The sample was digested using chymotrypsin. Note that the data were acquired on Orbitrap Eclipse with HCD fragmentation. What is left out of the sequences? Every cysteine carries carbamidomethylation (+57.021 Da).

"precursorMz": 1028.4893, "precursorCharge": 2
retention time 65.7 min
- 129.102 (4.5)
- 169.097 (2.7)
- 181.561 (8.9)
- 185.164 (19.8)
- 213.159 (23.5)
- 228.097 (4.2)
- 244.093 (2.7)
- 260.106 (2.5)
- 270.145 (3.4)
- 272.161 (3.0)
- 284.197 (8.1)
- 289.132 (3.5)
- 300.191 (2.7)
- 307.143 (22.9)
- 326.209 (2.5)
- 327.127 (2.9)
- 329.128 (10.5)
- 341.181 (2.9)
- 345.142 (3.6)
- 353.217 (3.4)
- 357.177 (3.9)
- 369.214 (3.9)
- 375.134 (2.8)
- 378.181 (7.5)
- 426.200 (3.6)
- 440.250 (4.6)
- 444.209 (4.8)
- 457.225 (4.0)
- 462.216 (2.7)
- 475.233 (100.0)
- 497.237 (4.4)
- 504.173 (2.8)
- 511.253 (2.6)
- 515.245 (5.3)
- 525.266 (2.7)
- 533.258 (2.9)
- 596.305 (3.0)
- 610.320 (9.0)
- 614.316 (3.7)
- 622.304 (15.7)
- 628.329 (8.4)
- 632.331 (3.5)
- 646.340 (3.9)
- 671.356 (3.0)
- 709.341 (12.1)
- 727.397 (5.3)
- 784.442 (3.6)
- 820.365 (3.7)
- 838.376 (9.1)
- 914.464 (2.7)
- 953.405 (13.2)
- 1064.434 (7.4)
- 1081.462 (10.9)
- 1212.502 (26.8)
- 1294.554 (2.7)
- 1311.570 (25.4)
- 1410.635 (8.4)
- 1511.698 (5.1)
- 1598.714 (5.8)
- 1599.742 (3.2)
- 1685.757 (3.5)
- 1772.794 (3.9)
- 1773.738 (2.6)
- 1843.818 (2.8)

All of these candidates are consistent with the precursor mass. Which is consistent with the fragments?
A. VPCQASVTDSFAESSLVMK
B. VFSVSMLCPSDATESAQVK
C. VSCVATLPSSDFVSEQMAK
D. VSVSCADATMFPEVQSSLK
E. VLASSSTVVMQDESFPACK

E

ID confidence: 0.99
Marked peaks: 307.143: y2, 378.181: y3, 475.233: y4, 622.304: y5, 838.376: y7, 953.405: y8, 1081.462: y9, 1212.502: y10, 1311.570: y11, 1410.635: y12, 1511.698: y13, 1598.714: y14, 1685.757: y15, 1772.794: y16, 1843.818: y17, 213.159: b2, 284.197: b3, 646.340: b7, 129.102: y1-18, 289.132: y2-18, 457.225: y4-18, 820.365: y7-18, 1064.434: y9-17, 1294.554: y11-17, 353.217: b4-18, 440.250: b5-18, 628.329: b7-18, 727.397: b8-18, 185.164: a2, 169.097: internal PA, 244.093: internal QD, 260.106: internal MQ, 272.161: internal LAS, 300.191: internal TVV, 329.128: internal PAC, 375.134: internal MQD, 504.173: internal MQDE